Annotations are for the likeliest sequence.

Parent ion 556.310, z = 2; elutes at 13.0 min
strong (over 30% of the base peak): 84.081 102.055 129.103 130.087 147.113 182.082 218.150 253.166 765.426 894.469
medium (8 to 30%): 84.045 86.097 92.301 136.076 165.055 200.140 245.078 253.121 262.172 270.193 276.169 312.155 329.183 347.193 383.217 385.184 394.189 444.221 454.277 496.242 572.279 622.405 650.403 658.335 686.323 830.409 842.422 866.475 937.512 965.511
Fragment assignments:
- imm E-H2O, 84.045
- imm K-NH3, 84.081
- imm L/I, 86.097
- imm E, 102.055
- y1-H2O+, 129.103
- y1-NH3+, 130.087
- y1+, 147.113
- y2-H2O+, 200.140
- y2+, 218.150
- internal-DE, 245.078
- b2-NH3+, 253.166
- b2+, 270.193
- b5++, 276.169
- internal-PVD, 312.155
- y3-H2O+, 329.183
- y3+, 347.193
- b7++, 383.217
- b4+, 454.277
- internal-PSPVD, 496.242
- a6+, 622.405
- b6+, 650.403
- y6+, 658.335
- b7+, 765.426
- y8+, 842.422
- a8+, 866.475
- b8+, 894.469
- a9+, 937.512
- b9+, 965.511
Assignment: LRPSPVDEAK
Confidence: firm
Elemental formula: C48H82N14O16
Matched intensity: 84%
Bond coverage: 7 of 9
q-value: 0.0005

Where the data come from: The protease here was trypsin. Fragment ions were generated by HCD.